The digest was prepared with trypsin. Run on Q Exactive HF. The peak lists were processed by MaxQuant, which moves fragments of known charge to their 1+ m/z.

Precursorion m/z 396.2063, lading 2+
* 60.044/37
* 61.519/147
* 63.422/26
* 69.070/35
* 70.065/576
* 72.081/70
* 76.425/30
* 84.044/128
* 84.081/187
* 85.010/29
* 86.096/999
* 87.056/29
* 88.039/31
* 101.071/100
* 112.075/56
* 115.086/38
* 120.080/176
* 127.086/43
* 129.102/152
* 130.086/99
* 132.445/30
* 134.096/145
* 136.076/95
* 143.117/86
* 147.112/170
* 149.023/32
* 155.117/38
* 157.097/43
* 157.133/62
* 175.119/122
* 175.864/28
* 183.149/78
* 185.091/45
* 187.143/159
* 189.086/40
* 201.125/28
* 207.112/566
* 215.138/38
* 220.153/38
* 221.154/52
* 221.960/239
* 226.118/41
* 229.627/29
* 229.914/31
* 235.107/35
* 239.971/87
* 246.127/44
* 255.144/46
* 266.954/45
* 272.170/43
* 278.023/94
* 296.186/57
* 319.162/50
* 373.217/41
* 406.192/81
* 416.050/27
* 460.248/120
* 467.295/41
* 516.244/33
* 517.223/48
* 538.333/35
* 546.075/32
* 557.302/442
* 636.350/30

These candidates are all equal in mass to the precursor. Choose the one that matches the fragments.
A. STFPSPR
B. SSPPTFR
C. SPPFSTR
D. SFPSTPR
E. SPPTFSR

Option D, SFPSTPR. b and y ions with a match: 3 for A, 1 for B, 3 for C, 6 for D and 2 for E.

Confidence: 95%
Fragment annotation:
a(1): 60.044
immonium P: 70.065
immonium F: 120.080
y(1): 175.119
a(2): 207.112
b(2): 235.107
y(2)-NH3: 255.144
y(2): 272.170
y(3): 373.217
y(4): 460.248
y(5): 557.302